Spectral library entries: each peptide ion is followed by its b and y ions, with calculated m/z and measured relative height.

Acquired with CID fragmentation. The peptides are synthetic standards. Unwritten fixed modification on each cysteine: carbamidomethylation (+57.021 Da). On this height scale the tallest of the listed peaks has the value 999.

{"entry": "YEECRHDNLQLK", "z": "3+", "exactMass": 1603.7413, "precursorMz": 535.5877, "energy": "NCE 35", "msms": [[260.1969,54,"y2"],[293.1132,243,"b2"],[388.2554,27,"y3"],[422.1558,40,"b3"],[434.2378,40,"y7^2+"],[495.6903,135,"b7^2+"],[501.3395,54,"y4"],[512.2883,54,"y8^2+"],[552.7118,54,"b8^2+"],[582.1865,27,"b4"],[592.3036,243,"y9^2+"],[609.2538,162,"b9^2+"],[615.3824,243,"y5"],[656.8250,945,"y10^2+"],[673.2831,391,"b10^2+"],[721.3463,999,"y11^2+"],[729.8251,216,"b11^2+"],[730.4094,486,"y6"],[738.2875,40,"b5"],[867.4683,27,"y7"]]}

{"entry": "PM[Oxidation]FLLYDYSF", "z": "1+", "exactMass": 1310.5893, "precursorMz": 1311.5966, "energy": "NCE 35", "msms": [[392.1638,90,"b3"],[416.1816,10,"y3"],[505.2479,230,"b4"],[531.2086,10,"y4"],[618.3320,390,"b5"],[694.2719,30,"y5"],[781.3953,679,"b6"],[807.3560,70,"y6"],[896.4222,999,"b7"],[920.4400,50,"y7"],[1059.4856,649,"b8"],[1067.5084,90,"y8"],[1146.5176,480,"b9"]]}

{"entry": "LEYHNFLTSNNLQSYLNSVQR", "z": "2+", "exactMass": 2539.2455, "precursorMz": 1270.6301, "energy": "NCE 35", "msms": [[402.2459,60,"y3"],[489.2780,120,"y4"],[543.2562,100,"b4"],[603.3209,250,"y5"],[604.3251,70,"y10^2+"],[610.2908,10,"b10^2+"],[657.2991,170,"b5"],[716.4050,310,"y6"],[718.3680,20,"y12^2+"],[761.8840,10,"y13^2+"],[787.8835,60,"b13^2+"],[804.3675,380,"b6"],[812.4079,10,"y14^2+"],[868.9500,20,"y15^2+"],[879.4683,310,"y7"],[912.9312,20,"b15^2+"],[917.4516,410,"b7"],[966.5003,729,"y8"],[969.4733,20,"b16^2+"],[999.5056,30,"y17^2+"],[1018.4993,190,"b8"],[1026.4948,30,"b17^2+"],[1068.0350,569,"y18^2+"],[1070.0107,80,"b18^2+"],[1094.5588,549,"y9"],[1105.5312,100,"b9"],[1119.5449,20,"b19^2+"],[1149.5668,999,"y19^2+"],[1183.5742,40,"b20^2+"],[1207.6429,350,"y10"],[1214.0880,40,"y20^2+"],[1219.5742,230,"b10"],[1321.6859,320,"y11"],[1333.6172,160,"b11"],[1435.7288,340,"y12"],[1446.7012,270,"b12"],[1522.7609,709,"y13"],[1574.7598,340,"b13"],[1623.8085,809,"y14"],[1661.7919,90,"b14"],[1736.8926,410,"y15"],[1824.8551,70,"b15"],[1883.9611,260,"y16"],[1937.9392,120,"b16"],[1998.0039,220,"y17"]]}

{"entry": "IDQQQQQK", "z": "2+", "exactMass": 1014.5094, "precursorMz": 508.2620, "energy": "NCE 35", "msms": [[147.1128,67,"y1"],[229.1183,244,"b2"],[275.1714,311,"y2"],[330.1772,89,"y5^2+"],[357.1768,466,"b3"],[394.2065,999,"y6^2+"],[403.2299,710,"y3"],[485.2354,710,"b4"],[531.2885,621,"y4"],[613.2940,178,"b5"],[659.3471,932,"y5"],[741.3526,244,"b6"],[787.4057,377,"y6"],[869.4112,333,"b7"],[902.4326,266,"y7"]]}

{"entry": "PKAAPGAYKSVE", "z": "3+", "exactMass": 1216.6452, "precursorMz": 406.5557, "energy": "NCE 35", "msms": [[148.0604,130,"y1"],[226.1550,110,"b2"],[233.1446,40,"b5^2+"],[247.1288,10,"y2"],[261.6554,230,"b6^2+"],[297.1921,230,"b3"],[313.1632,130,"y5^2+"],[348.6818,260,"y6^2+"],[368.2292,60,"b4"],[378.7056,30,"b8^2+"],[425.7189,150,"y8^2+"],[442.7531,30,"b9^2+"],[462.2558,130,"y4"],[486.2691,50,"b10^2+"],[496.7560,40,"y10^2+"],[522.3035,110,"b6"],[535.8033,999,"b11^2+"],[560.8035,30,"y11^2+"],[593.3406,80,"b7"],[625.3192,270,"y5"],[696.3563,40,"y6"],[753.3777,60,"y7"],[756.4039,20,"b8"]]}

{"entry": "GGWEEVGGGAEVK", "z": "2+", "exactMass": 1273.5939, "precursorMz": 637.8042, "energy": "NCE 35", "msms": [[246.1812,60,"y2"],[301.1295,80,"b3"],[375.2238,70,"y3"],[430.1721,100,"b4"],[446.2609,50,"y4"],[503.2824,100,"y5"],[559.2147,170,"b5"],[560.3038,330,"y6"],[580.7828,130,"y11^2+"],[617.3253,999,"y7"],[658.2831,330,"b6"],[715.3046,160,"b7"],[716.3937,440,"y8"],[772.3260,60,"b8"],[829.3475,40,"b9"],[845.4363,310,"y9"],[900.3846,90,"b10"],[974.4789,140,"y10"],[1029.4272,100,"b11"],[1128.4956,190,"b12"]]}

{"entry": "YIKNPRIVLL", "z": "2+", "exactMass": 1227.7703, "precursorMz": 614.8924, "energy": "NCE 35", "msms": [[245.1860,80,"y2"],[277.1547,120,"b2"],[355.7498,50,"y6^2+"],[386.7269,40,"b6^2+"],[405.2496,40,"b3"],[412.7713,10,"y7^2+"],[443.2689,20,"b7^2+"],[457.3384,10,"y4"],[476.8188,999,"y8^2+"],[492.8031,210,"b8^2+"],[519.2925,390,"b4"],[533.3608,130,"y9^2+"],[549.3452,430,"b9^2+"],[710.4923,799,"y6"],[772.4464,20,"b6"],[824.5353,859,"y7"],[885.5305,40,"b7"],[952.6302,440,"y8"],[984.5989,130,"b8"],[1097.6830,30,"b9"]]}